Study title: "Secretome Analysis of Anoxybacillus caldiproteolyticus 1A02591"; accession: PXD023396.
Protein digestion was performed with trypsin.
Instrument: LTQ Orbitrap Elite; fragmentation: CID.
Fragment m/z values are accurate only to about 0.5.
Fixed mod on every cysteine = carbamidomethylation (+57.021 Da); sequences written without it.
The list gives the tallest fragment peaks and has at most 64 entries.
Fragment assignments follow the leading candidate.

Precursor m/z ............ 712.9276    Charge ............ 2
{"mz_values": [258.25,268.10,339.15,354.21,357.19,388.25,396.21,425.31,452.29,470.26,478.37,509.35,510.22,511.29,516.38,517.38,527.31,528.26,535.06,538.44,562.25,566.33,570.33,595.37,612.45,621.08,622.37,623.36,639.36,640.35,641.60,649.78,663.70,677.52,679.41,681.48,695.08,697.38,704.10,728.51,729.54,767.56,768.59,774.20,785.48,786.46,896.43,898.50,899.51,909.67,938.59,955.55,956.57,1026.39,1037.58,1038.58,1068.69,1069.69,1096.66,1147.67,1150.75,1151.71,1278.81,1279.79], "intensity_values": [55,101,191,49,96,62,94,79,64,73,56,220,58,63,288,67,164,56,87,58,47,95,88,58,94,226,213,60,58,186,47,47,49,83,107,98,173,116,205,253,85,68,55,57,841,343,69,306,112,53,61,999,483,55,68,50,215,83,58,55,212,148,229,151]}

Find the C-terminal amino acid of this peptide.
K, that is, lysine.

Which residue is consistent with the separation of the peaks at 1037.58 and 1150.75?
They sit 113.17 apart, and that matches leucine or isoleucine (L/I) (residue mass 113.08).

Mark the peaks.
955.55 y_9 | 785.48 y_7 | 956.57 y_9 13C | 786.46 y_7 13C | 898.50 y_8 | 516.38 y_4 | 728.51 y_6 | 1278.81 b_13 | 621.08 y_12++ | 509.35 b_6-H2O | 1068.69 y_10 | 622.37 b_7-H2O | 1150.75 b_12 | 704.10 p-H2O++ | 339.15 b_4-H2O | 640.35 b_7 | 527.31 b_6 | 1279.79 b_13 13C | 1151.71 b_12 13C | 697.38 b_8 | 899.51 y_8 13C | 679.41 b_8-H2O | 268.10 b_3-H2O | 357.19 b_4 | 570.33 y_11++ | 535.06 y_10++ | 729.54 y_6 13C | 677.52 y_13++ | 1069.69 y_10 13C | 470.26 b_5 | 1037.58 b_11 | 767.56 y_7-H2O | 517.38 y_4 13C | 452.29 b_5-H2O | 388.25 y_3 | 938.59 y_9-NH3 | 623.36 b_7-H2O 13C | 510.22 b_6-H2O 13C | 478.37 y_9++ | 528.26 b_6 13C | 909.67 b_10 | 1038.58 b_11 13C

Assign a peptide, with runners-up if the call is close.
ALTALGLGPDKIQK
Conf.: 99%